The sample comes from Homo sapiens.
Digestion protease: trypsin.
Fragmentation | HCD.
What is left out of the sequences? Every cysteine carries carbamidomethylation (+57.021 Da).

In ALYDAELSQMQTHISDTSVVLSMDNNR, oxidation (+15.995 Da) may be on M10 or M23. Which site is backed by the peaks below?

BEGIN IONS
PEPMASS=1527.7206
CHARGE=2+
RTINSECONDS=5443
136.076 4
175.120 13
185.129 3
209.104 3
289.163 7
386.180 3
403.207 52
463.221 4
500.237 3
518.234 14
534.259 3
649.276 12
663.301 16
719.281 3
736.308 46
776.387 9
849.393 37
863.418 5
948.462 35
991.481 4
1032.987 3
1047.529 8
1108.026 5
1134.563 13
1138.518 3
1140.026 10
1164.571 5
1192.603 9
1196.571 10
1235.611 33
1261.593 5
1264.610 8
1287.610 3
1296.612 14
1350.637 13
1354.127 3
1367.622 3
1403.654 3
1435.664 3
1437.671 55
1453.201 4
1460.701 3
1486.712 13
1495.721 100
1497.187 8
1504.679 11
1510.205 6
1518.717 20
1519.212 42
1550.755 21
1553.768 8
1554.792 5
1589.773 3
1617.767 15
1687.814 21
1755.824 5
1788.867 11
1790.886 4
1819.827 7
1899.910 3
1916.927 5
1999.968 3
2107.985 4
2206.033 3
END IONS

M10 is the site: ALYDAELSQM(ox)QTHISDTSVVLSMDNNR. Compatible with y6 at 736.308, y7 at 849.393 and y13 at 1437.671: M10. Not compatible: M23.

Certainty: 99%
Ions assigned:
* 136.076 = immonium Y
* 175.120 = y1
* 185.129 = b2
* 289.163 = y2
* 386.180 = y3-NH3
* 403.207 = y3
* 463.221 = b4
* 518.234 = y4
* 534.259 = b5
* 649.276 = y5
* 663.301 = b6
* 719.281 = y6-NH3
* 736.308 = y6
* 776.387 = b7
* 849.393 = y7
* 863.418 = b8
* 948.462 = y8
* 991.481 = b9
* 1047.529 = y9
* 1108.026 = y20-CH4SO 2+
* 1134.563 = y10
* 1138.518 = b10
* 1140.026 = y20 2+
* 1164.571 = y21-CH4SO 2+
* 1196.571 = y21 2+
* 1235.611 = y11
* 1264.610 = y23-CH4SO 2+
* 1287.610 = y23-H2O 2+
* 1296.612 = y23 2+
* 1350.637 = y12
* 1354.127 = y24 2+
* 1367.622 = b12
* 1403.654 = y25-CH4SO 2+
* 1435.664 = y25 2+
* 1437.671 = y13
* 1495.721 = p-CH4SO 2+
* 1504.679 = b13
* 1518.717 = p-H2O 2+
* 1519.212 = p-NH3 2+
* 1550.755 = y14
* 1553.768 = b14-CH4SO
* 1589.773 = a14
* 1617.767 = b14
* 1687.814 = y15
* 1755.824 = b16-CH4SO
* 1788.867 = y16
* 1819.827 = b16
* 1899.910 = y17-NH3
* 1916.927 = y17
* 1999.968 = y18-CH4SO
* 2206.033 = b20